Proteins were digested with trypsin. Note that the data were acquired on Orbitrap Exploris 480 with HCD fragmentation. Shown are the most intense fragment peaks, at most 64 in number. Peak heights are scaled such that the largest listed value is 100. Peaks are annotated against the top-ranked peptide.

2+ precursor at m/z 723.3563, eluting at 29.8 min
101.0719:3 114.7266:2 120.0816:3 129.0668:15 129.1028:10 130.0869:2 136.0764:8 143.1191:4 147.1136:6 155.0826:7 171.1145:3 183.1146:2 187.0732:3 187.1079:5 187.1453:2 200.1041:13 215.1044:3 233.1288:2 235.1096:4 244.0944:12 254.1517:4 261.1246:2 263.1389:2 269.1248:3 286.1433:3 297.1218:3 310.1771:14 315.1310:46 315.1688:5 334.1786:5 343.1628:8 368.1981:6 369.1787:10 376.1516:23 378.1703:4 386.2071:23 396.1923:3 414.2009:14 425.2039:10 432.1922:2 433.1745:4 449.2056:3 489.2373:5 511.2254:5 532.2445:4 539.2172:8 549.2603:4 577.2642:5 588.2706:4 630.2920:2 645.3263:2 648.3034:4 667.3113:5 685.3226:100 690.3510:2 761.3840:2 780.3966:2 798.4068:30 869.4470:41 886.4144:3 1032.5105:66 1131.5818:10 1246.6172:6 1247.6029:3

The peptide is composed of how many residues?
13 residues.

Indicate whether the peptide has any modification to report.
No modifications to list.

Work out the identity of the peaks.
147.1136: y1 +K
310.1771: y2 +Y
425.2039: y3 +D
588.2706: y4 +Y
685.3226: y5 +P
798.4068: y6 +L
869.4470: y7 +A
1032.5105: y8 +Y
1131.5818: y9 +V
1246.6172: y10 +D
129.0668: b2 +AG
200.1041: b3 +A
315.1310: b4 +D
414.2009: b5 +V
577.2642: b6 +Y
648.3034: b7 +A
761.3840: b8 +L
129.1028: y1-H2O
130.0869: y1-NH3
667.3113: y5-H2O
780.3966: y6-H2O
297.1218: b4-H2O
396.1923: b5-H2O
630.2920: b7-H2O
101.0719: a2
386.2071: a5
187.0732: internal AD
187.1079: internal DV-CO
215.1044: internal DV
233.1288: internal PY-CO
235.1096: internal YA
244.0944: internal GAD
261.1246: internal PY
263.1389: internal VY
286.1433: internal ADV
334.1786: internal VYA
343.1628: internal GADV
376.1516: internal PYD
378.1703: internal DVY
449.2056: internal ADVY
489.2373: internal LPYD
539.2172: internal PYDY
136.0764: Imm-Y

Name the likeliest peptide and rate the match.
AGADVYALPYDYK
Certainty: high
Also possible: none found

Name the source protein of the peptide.
BMP family ABC transporter substrate-binding protein (C3Y92_18815, A0A4P6HPF8, Solidesulfovibrio carbinolicus), residues 252 to 264.